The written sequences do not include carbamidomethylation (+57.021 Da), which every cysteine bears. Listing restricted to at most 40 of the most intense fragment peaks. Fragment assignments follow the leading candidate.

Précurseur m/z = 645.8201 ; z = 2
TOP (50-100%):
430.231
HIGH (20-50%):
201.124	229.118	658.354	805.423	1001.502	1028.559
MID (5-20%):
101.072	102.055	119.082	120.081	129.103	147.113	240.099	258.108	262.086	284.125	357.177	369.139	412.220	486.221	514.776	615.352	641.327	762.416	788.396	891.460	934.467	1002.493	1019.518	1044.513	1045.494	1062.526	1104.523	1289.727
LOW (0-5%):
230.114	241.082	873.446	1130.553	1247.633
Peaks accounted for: 147.113 y1 +K, 430.231 y4 +PGE, 658.354 y6 +GK[Carbamyl], 805.423 y7 +F, 934.467 y8 +E, 1062.526 y9 +Q, 229.118 b2 +VE, 357.177 b3 +Q, 486.221 b4 +E, 129.103 y1-H2O, 412.220 y4-H2O, 641.327 y6-NH3, 788.396 y7-NH3, 1044.513 y9-H2O, 1045.494 y9-NH3, 201.124 a2, 230.114 internal EQ-CO, 240.099 internal EQ-H2O, 258.108 internal EQ, 284.125 internal PGE, 101.072 Imm-Q, 102.055 Imm-E, 120.081 Imm-F
Peptide call: VEQEFGK[Carbamyl]PGEK (probable)
Modified residues: carbamylation on K7; Chemical formula: C56H87N15O20; Monoisotopic mass: 1289.6252 Da; Precursor mass error: +0.4 ppm; Bonds covered: 6 of 10; Source protein: Isoleucine--tRNA ligase (ileS, A0A7H8U9I7)

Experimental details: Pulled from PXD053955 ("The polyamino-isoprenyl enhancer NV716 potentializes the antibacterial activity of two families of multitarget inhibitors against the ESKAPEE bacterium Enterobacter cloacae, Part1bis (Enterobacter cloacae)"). This sample is of Enterobacter cloacae origin. Recorded for this sample: strain: ATCC 23355; material: cell lysate; extract: streptavidin enrichment of click-labelled proteins. Proteins were cut into peptides with trypsin. Instrument for these spectra: Q Exactive Plus. Note that fragments of known charge are reported as if singly charged.